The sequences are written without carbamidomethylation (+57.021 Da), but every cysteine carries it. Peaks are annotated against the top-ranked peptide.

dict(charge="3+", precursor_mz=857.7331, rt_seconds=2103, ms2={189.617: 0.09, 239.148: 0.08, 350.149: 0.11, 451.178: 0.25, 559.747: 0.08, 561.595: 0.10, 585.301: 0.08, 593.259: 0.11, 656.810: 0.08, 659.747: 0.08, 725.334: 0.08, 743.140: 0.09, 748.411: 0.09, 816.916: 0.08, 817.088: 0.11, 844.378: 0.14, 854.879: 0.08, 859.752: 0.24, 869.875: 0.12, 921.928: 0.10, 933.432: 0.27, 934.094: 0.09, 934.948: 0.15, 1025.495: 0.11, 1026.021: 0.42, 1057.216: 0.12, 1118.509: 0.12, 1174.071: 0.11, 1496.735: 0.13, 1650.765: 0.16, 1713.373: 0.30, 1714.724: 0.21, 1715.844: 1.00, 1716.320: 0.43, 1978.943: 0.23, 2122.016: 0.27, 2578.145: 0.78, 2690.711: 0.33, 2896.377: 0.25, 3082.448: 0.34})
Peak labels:
933.43  y16²⁺
1978.94  y17
1025.50  y18²⁺
451.18  b4
593.26  b6
Candidate: ATYDAAIAENTSMSDELIQERDK - 0.60
Measured neutral mass: 2570.177 Da

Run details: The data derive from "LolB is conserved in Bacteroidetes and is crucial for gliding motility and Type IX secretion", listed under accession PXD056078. In terms of species, the sample is from Flavobacterium johnsoniae. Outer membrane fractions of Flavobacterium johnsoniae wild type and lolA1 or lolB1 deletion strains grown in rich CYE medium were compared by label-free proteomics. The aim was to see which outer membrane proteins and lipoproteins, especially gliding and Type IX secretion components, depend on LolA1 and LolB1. The protein sample was treated with trypsin for digestion. The instrument used was timsTOF Pro.